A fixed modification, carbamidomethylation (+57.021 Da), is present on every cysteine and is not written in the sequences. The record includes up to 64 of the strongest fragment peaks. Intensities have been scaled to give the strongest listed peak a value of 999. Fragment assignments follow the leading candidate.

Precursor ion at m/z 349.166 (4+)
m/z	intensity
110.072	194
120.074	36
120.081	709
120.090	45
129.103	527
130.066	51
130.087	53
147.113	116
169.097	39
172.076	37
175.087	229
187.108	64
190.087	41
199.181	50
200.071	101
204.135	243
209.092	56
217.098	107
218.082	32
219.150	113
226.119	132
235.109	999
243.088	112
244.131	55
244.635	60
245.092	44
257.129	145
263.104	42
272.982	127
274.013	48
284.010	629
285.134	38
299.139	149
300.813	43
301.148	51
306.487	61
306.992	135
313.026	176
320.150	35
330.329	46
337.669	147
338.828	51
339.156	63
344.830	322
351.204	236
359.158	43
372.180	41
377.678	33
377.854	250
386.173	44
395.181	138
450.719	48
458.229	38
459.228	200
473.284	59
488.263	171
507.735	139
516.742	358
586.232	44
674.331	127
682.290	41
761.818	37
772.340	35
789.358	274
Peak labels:
ion	m/z
y1	147.113
y2	204.135
y3	351.204
y4	488.263
y4^2	244.635
y6	674.331
y6^2	337.669
y7	789.358
y7^2	395.181
y8^2	459.228
y8^3	306.487
y9^2	516.742
y9^3	344.830
y10^3	377.854
b2	263.104
y1-18	129.103
y1-17	130.087
y2-17	187.108
y7-18^2	386.173
y8-17^2	450.719
y9-18^2	507.735
b2-18	245.092
a2	235.109
int. DK	244.131
int. HF	285.134
int. DKD	359.158
int. VDKD	458.229
imm(H)	110.072
imm(F)	120.081
Possible sequences:
1) DFVDKDGEHFGK 99%
Calculated mass: 1392.6310 Da
Matched intensity: 64%
Cleavages seen: 9 of 11
From protein: HSPB1-associated protein 1 (HSPBAP1, Q96EW2)
Location: 416-427
Protein's organism: Homo sapiens
Observed mass: 1392.635 Da
Residues the ladder does not order: D1-F2, G7-E8

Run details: The sample is from Homo sapiens. The proteins underwent trypsin digestion. Method used for fragmentation: HCD.